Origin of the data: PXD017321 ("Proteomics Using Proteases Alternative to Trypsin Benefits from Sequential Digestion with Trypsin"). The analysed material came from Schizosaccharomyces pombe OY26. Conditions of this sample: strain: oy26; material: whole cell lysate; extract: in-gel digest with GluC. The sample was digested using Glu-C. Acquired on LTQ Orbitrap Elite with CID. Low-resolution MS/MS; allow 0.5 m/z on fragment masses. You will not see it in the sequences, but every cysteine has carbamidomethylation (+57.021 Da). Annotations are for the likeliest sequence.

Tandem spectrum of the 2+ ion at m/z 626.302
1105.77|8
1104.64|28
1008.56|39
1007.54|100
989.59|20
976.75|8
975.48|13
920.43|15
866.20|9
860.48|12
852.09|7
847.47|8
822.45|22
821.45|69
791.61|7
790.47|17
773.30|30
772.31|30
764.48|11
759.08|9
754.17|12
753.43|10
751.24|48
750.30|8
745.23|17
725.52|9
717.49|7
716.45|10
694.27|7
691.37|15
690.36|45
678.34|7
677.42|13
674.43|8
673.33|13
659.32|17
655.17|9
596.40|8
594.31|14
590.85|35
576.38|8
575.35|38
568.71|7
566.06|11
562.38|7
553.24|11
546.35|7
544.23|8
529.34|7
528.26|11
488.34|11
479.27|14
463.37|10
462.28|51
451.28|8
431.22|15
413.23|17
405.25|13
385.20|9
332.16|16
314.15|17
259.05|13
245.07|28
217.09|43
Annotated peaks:
405.25 y3
462.28 y4
575.35 y5
690.36 y6
821.45 y7
920.43 y8
1007.54 y9
245.07 b2
332.16 b3
431.22 b4
562.38 b5
677.42 b6
790.47 b7
847.47 b8
975.48 b9
488.34 b9 2+
1104.64 b10
673.33 y6-NH3
314.15 b3-H2O
413.23 b4-H2O
544.23 b5-H2O
659.32 b6-H2O
217.09 a2
463.37 y4 13C
576.38 y5 13C
678.34 b6 13C
691.37 y6 13C
791.61 b7 13C
822.45 y7 13C
1008.56 y9 13C
1105.77 b10 13C
Leading candidate: MISVMDIGKEE (prob. 99%)
PTMs: none
Intensity explained: 62%
Bond coverage: 9 of 10
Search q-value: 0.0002
Species: Schizosaccharomyces pombe